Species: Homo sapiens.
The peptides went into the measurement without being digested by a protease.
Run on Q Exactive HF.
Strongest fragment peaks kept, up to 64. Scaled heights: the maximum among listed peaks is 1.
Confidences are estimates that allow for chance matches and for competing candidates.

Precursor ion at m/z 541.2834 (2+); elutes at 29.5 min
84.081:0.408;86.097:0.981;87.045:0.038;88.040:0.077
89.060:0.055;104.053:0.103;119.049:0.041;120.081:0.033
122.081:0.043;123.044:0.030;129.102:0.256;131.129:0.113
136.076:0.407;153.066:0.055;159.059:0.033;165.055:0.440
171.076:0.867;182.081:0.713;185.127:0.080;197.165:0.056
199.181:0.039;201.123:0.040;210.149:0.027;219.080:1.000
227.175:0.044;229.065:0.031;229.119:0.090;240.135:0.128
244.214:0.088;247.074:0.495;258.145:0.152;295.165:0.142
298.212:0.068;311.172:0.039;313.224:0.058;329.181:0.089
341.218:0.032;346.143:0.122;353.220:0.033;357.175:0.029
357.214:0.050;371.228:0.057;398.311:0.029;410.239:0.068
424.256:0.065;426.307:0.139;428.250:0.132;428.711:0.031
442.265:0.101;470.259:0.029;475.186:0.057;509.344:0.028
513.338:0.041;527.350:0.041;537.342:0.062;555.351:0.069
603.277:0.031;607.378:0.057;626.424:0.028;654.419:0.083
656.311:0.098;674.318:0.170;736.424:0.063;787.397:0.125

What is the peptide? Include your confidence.
1. DMVEKALLY [99%]

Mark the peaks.
84.08 → imm. K-NH3
86.10 → imm. L/I
88.04 → a1
104.05 → imm. M
136.08 → imm. Y
182.08 → y1
185.13 → internal AL
199.18 → internal LL-CO
201.12 → internal VE-CO
219.08 → a2
227.18 → internal LL
229.07 → b2-H2O
229.12 → internal VE
240.14 → internal EK-H2O
247.07 → b2
258.15 → internal EK
295.17 → y2
298.21 → internal ALL
311.17 → internal EKA-H2O
313.22 → internal KAL
329.18 → internal EKA
346.14 → b3
357.21 → internal VEK
426.31 → internal KALL
428.25 → internal VEKA
442.27 → internal EKAL
475.19 → b4
603.28 → b5
607.38 → y5
656.31 → b6-H2O
674.32 → b6
736.42 → y6
787.40 → b7

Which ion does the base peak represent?
The peak at m/z 219.080 belongs to a2, i.e. the first 2 residues (DM), charge 1+, minus CO.

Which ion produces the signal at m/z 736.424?
The m/z 736.424 peak is y6, meaning the last 6 residues (EKALLY), charge 1+.

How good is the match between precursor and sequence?
The computed m/z is 541.2835; the error is therefore -0.3 ppm.